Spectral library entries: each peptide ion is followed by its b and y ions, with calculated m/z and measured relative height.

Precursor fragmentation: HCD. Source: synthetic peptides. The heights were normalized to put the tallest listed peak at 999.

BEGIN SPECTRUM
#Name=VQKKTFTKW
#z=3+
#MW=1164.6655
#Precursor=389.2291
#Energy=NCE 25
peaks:
{205.097, 315} (y_1)
{228.134, 263} (b_2)
{293.190, 105} (b_5 2+)
{333.192, 105} (y_2)
{405.729, 105} (y_6 2+)
{434.240, 210} (y_3)
{469.777, 999} (y_7 2+)
{481.295, 315} (b_8 2+)
{484.324, 105} (b_4)
{533.806, 894} (y_8 2+)
{581.308, 210} (y_4)
{682.356, 210} (y_5)
{810.451, 158} (y_6)
END SPECTRUM

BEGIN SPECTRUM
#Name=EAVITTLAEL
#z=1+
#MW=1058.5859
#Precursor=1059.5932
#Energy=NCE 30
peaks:
{201.087, 569} (b_2)
{261.145, 50} (y_2)
{300.155, 999} (b_3)
{332.182, 90} (y_3)
{413.239, 569} (b_4)
{514.287, 200} (b_5)
{615.335, 230} (b_6)
{728.419, 80} (b_7)
{799.456, 110} (b_8)
END SPECTRUM

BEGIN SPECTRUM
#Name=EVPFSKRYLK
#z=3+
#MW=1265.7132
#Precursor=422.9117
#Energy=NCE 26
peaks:
{147.113, 20} (y_1)
{229.118, 40} (b_2)
{397.748, 40} (y_6 2+)
{423.260, 20} (y_3)
{471.282, 120} (y_7 2+)
{519.808, 999} (y_8 2+)
{560.811, 10} (b_9 2+)
{794.488, 60} (y_6)
{941.557, 30} (y_7)
END SPECTRUM

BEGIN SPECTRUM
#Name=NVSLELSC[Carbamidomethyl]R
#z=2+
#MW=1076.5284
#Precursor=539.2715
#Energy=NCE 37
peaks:
{175.119, 90} (y_1)
{214.119, 210} (b_2)
{301.151, 40} (b_3)
{335.150, 40} (y_2)
{422.182, 130} (y_3)
{535.266, 270} (y_4)
{664.308, 290} (y_5)
{777.392, 200} (y_6)
{864.424, 999} (y_7)
END SPECTRUM

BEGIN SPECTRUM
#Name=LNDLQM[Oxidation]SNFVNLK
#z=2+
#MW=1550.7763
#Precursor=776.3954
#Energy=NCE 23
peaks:
{147.113, 270} (y_1)
{228.134, 340} (b_2)
{260.197, 290} (y_2)
{343.161, 999} (b_3)
{374.240, 789} (y_3)
{411.229, 100} (y_7 2+)
{456.245, 390} (b_4)
{473.308, 340} (y_4)
{548.776, 190} (y_9 2+)
{584.304, 280} (b_5)
{605.318, 200} (y_10 2+)
{620.377, 240} (y_5)
{662.832, 300} (y_11 2+)
{719.853, 350} (y_12 2+)
{731.339, 160} (b_6)
{734.420, 220} (y_6)
{818.371, 60} (b_7)
{821.452, 759} (y_7)
{932.414, 80} (b_8)
{968.487, 979} (y_8)
{1079.483, 320} (b_9)
{1096.546, 969} (y_9)
{1178.551, 230} (b_10)
{1209.630, 240} (y_10)
{1292.594, 120} (b_11)
{1324.657, 390} (y_11)
{1405.678, 190} (b_12)
{1438.699, 10} (y_12)
END SPECTRUM

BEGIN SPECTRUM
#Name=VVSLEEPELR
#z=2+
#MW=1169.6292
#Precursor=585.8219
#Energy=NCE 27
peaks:
{175.119, 30} (y_1)
{199.144, 539} (b_2)
{286.176, 160} (b_3)
{288.203, 60} (y_2)
{386.695, 10} (y_6 2+)
{399.260, 20} (b_4)
{443.237, 30} (y_7 2+)
{486.753, 50} (y_8 2+)
{514.298, 320} (y_4)
{528.303, 20} (b_5)
{536.288, 30} (y_9 2+)
{643.341, 240} (y_5)
{657.345, 10} (b_6)
{772.384, 410} (y_6)
{885.468, 140} (y_7)
{972.500, 999} (y_8)
{1071.568, 30} (y_9)
END SPECTRUM

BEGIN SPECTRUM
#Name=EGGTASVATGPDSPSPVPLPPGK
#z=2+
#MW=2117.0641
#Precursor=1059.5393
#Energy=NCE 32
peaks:
{204.134, 20} (y_2)
{301.187, 140} (y_3)
{345.140, 20} (b_4)
{398.240, 999} (y_4)
{416.178, 30} (b_5)
{503.210, 30} (b_6)
{511.324, 20} (y_5)
{602.278, 20} (b_7)
{608.377, 310} (y_6)
{673.315, 10} (b_8)
{774.363, 10} (b_9)
{804.498, 70} (y_8)
{988.583, 100} (y_10)
{1075.615, 90} (y_11)
{1287.694, 130} (y_13)
{1344.716, 210} (y_14)
{1445.763, 130} (y_15)
{1516.801, 140} (y_16)
{1615.869, 20} (y_17)
{1702.901, 20} (y_18)
END SPECTRUM

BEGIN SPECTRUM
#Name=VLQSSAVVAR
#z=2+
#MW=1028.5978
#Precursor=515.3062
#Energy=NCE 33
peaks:
{175.119, 100} (y_1)
{213.160, 200} (b_2)
{246.156, 80} (y_2)
{341.218, 80} (b_3)
{345.224, 180} (y_3)
{409.230, 30} (y_8 2+)
{444.293, 160} (y_4)
{465.772, 30} (y_9 2+)
{515.330, 200} (y_5)
{602.362, 290} (y_6)
{689.394, 999} (y_7)
{817.453, 869} (y_8)
{930.537, 50} (y_9)
END SPECTRUM

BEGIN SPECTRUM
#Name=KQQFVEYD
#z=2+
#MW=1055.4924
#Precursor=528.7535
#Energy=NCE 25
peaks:
{134.045, 290} (y_1)
{257.161, 20} (b_2)
{297.108, 729} (y_2)
{316.182, 30} (b_5 2+)
{380.703, 70} (b_6 2+)
{385.219, 70} (b_3)
{426.151, 100} (y_3)
{462.235, 20} (b_7 2+)
{525.219, 20} (y_4)
{532.288, 100} (b_4)
{631.356, 340} (b_5)
{672.288, 20} (y_5)
{760.399, 999} (b_6)
{800.346, 10} (y_6)
{923.462, 150} (b_7)
END SPECTRUM

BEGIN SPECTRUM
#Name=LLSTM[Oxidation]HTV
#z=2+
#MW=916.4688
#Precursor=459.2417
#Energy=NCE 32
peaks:
{110.071, 200} (imm. H)
{118.086, 40} (y_1)
{219.134, 60} (y_2)
{227.175, 390} (b_2)
{302.642, 20} (y_5 2+)
{314.207, 30} (b_3)
{346.158, 80} (y_6 2+)
{356.193, 450} (y_3)
{402.700, 30} (y_7 2+)
{503.228, 130} (y_4)
{604.276, 130} (y_5)
{691.308, 999} (y_6)
{804.392, 220} (y_7)
END SPECTRUM

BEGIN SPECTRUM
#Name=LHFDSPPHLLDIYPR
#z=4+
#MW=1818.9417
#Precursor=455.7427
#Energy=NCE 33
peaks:
{136.589, 50} (y_2 2+)
{175.119, 539} (y_1)
{218.121, 30} (y_3 2+)
{251.150, 519} (b_2)
{272.172, 999} (y_2)
{349.169, 20} (b_6 2+)
{397.695, 10} (b_7 2+)
{398.219, 80} (b_3)
{435.235, 250} (y_3)
{445.261, 20} (y_7 2+)
{466.225, 210} (b_8 2+)
{513.246, 50} (b_4)
{522.767, 130} (b_9 2+)
{548.319, 50} (y_4)
{579.309, 30} (b_10 2+)
{600.278, 60} (b_5)
{636.822, 340} (b_11 2+)
{663.346, 20} (y_5)
{693.364, 20} (b_12 2+)
{697.330, 20} (b_6)
{776.430, 20} (y_6)
{794.383, 60} (b_7)
{931.442, 20} (b_8)
{1272.637, 10} (b_11)
END SPECTRUM

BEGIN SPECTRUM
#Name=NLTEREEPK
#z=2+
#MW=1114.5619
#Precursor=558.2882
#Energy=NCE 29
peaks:
{147.113, 70} (y_1)
{228.134, 150} (b_2)
{244.166, 839} (y_2)
{329.182, 20} (b_3)
{373.208, 30} (y_3)
{444.725, 100} (y_7 2+)
{501.267, 130} (y_8 2+)
{614.326, 20} (b_5)
{658.352, 60} (y_5)
{743.368, 90} (b_6)
{787.394, 90} (y_6)
{872.411, 999} (b_7)
{888.442, 519} (y_7)
END SPECTRUM

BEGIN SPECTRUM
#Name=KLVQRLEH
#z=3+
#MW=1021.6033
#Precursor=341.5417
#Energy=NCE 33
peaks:
{156.077, 999} (y_1)
{285.119, 80} (y_2)
{341.685, 100} (y_5 2+)
{391.219, 360} (y_6 2+)
{398.203, 50} (y_3)
{447.761, 170} (y_7 2+)
{554.305, 140} (y_4)
{682.363, 669} (y_5)
{781.432, 330} (y_6)
END SPECTRUM

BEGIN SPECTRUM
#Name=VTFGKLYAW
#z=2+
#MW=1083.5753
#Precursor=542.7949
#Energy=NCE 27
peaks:
{201.123, 549} (b_2)
{205.097, 360} (y_1)
{276.134, 170} (y_2)
{348.192, 20} (b_3)
{405.213, 10} (b_4)
{439.198, 20} (y_3)
{442.737, 110} (y_7 2+)
{493.261, 70} (y_8 2+)
{533.308, 80} (b_5)
{552.282, 20} (y_4)
{646.392, 50} (b_6)
{680.377, 380} (y_5)
{737.398, 370} (y_6)
{809.456, 110} (b_7)
{880.493, 260} (b_8)
{884.466, 999} (y_7)
{985.514, 290} (y_8)
END SPECTRUM